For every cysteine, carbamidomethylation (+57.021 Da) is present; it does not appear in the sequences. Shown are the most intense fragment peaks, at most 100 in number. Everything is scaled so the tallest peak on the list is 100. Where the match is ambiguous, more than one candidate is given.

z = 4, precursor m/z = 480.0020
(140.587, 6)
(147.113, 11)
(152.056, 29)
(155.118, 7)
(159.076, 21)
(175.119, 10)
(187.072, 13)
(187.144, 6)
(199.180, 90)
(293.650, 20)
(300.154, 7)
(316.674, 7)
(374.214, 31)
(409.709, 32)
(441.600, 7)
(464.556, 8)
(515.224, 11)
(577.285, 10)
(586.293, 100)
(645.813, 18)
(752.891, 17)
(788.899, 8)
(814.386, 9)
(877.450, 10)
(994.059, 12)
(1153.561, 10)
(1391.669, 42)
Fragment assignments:
175.119  y1
374.214  y3
586.293  y5
293.650  y5++
877.450  y7
1153.561  y9
577.285  y9++
645.813  y10++
1391.669  y11
464.556  y11+++
199.180  a2
159.076  int DA-CO
187.072  int DA
300.154  int IDA
515.224  int THFE
Sequences that fit:
  LIDALTHFEYKPDQAR [99%]
PTMs: none
Molecular formula: C87H133N23O26
Share of listed intensity explained: 72%
Cleavages seen: 7 of 15
Measured neutral mass: 1915.979 Da
Order not shown by the fragments: L1-L5, F8-E9, Y10-K11, P12-D13, Q14-A15

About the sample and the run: The sample was prepared from Caenorhabditis elegans. Sample details: material: whole worm lysate, RNA bait pulldown; time: gravid adult; medium: NGM plates with E. coli HB101. Digest: trypsin. MS used: Q Exactive. Fragment peaks have been charge-reduced to 1+ wherever their charge could be determined.